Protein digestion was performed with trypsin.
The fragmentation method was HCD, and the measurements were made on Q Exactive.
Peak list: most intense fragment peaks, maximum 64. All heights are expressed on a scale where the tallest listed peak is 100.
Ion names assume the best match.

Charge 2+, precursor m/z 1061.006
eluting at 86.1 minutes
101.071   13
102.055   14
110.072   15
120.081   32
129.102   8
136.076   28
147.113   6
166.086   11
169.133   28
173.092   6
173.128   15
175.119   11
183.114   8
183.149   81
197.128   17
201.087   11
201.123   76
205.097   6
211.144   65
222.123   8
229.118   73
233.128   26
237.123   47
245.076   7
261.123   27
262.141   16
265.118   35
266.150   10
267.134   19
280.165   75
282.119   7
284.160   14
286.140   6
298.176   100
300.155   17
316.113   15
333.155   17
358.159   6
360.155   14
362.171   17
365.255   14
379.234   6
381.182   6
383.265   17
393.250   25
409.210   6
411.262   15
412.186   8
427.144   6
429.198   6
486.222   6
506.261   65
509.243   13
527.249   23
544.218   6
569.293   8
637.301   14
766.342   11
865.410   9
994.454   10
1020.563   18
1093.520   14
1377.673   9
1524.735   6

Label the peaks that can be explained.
{"y1": 147.113, "y2": 262.141, "y3": 409.210, "y4": 506.261, "y5": 637.301, "y6": 766.342, "y7": 865.410, "y8": 994.454, "y9": 1093.520, "y12": 1377.673, "y13": 1524.735, "b2": 265.118, "b3": 412.186, "y1-H2O": 129.102, "a2": 237.123, "FGQ internal": 333.155, "EVE internal": 358.159, "PFD internal": 360.155, "immonium Q": 101.071, "immonium E": 102.055, "immonium F": 120.081, "immonium Y": 136.076}

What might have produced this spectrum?
  TYFGQFGNIVEVEMPFDK (99%)

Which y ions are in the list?
y1, y2, y3, y4, y5, y6, y7, y8, y9, y12 and y13.

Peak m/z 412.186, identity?
Ion b3 is the peak at m/z 412.186: the first 3 residues (TYF), charge 1+.

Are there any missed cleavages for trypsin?
None.